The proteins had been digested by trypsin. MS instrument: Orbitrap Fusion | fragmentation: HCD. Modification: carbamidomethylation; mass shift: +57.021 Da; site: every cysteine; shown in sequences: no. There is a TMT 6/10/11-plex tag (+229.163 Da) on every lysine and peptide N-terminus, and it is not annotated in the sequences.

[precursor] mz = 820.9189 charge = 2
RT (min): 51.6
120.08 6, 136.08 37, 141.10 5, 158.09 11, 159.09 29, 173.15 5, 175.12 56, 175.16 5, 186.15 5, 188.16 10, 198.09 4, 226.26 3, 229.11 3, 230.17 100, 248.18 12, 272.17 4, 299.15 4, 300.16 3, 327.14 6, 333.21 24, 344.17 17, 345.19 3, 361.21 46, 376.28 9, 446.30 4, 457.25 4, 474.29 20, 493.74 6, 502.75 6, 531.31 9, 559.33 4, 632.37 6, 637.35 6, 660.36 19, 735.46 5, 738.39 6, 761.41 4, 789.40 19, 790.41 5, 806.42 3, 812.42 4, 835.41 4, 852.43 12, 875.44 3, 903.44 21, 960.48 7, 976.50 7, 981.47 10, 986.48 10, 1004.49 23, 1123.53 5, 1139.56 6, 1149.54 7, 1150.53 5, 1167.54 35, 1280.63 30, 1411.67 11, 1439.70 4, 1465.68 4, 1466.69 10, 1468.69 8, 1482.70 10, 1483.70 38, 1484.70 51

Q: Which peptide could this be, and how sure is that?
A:
1. MLGEENTYLWR, probability 99%

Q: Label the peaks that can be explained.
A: 136.08 (imm(Y)); 158.09 (y1-NH3); 159.09 (imm(W)); 175.12 (y1); 230.17 (cleaved tag); 333.21 (a1); 344.17 (y2-NH3); 361.21 (b1); 446.30 (a2); 457.25 (y3-NH3); 474.29 (b2); 531.31 (b3); 637.35 (y4); 660.36 (b4); 738.39 (y5); 761.41 (a5); 789.40 (b5); 835.41 (y6-NH3); 852.43 (y6); 903.44 (b6); 981.47 (y7); 986.48 (b7-H2O); 1004.49 (b7); 1139.56 (a8); 1149.54 (b8-H2O); 1150.53 (b8-NH3); 1167.54 (b8); 1280.63 (b9)

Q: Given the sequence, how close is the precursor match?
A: m/z (calc) = 820.9188; error = +0.1 ppm.